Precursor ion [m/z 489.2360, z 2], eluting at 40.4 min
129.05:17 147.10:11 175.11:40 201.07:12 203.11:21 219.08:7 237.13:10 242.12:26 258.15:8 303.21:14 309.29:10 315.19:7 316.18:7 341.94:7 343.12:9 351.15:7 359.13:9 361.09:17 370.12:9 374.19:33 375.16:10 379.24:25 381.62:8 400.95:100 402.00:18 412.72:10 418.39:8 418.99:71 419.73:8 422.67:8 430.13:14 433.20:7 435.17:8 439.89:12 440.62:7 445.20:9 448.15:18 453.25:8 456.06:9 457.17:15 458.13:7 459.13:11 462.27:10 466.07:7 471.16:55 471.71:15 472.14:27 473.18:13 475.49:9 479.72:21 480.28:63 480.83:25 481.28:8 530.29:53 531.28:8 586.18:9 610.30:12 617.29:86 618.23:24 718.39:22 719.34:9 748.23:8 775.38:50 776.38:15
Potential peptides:
* DSGTSGVAQR [almost certain]
PTMs: none
Calculated monoisotopic mass: 976.4574 Da
Intensity explained: 46%
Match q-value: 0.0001
Species: Mus musculus
Precursor neutral mass: 976.457 Da
Annotated peaks: y1 (175.11), y2 (303.21), y3 (374.19), y5 (530.29), y6 (617.29), y6^2+ (309.29), y7 (718.39), y8 (775.38), b2 (203.11), b4 (361.09), b5 (448.15), y9-H2O^2+ (422.67), b3-H2O (242.12), b4-H2O (343.12), b5-H2O (430.13), b7-H2O (586.18), prec-H2O^2+ (480.28), y3 iso1 (375.16), y5 iso1 (531.28), y6 iso1 (618.23), y7 iso1 (719.34), y8 iso1 (776.38)

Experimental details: The sample is from Mus musculus. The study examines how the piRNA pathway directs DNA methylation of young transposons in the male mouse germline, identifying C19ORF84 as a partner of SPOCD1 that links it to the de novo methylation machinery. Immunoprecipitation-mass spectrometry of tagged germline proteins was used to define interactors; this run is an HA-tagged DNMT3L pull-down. Protease for the digest: trypsin. Tandem mass spectra were obtained on Orbitrap Fusion Lumos by means of HCD fragmentation. Fragment m/z values are accurate only to about 0.5.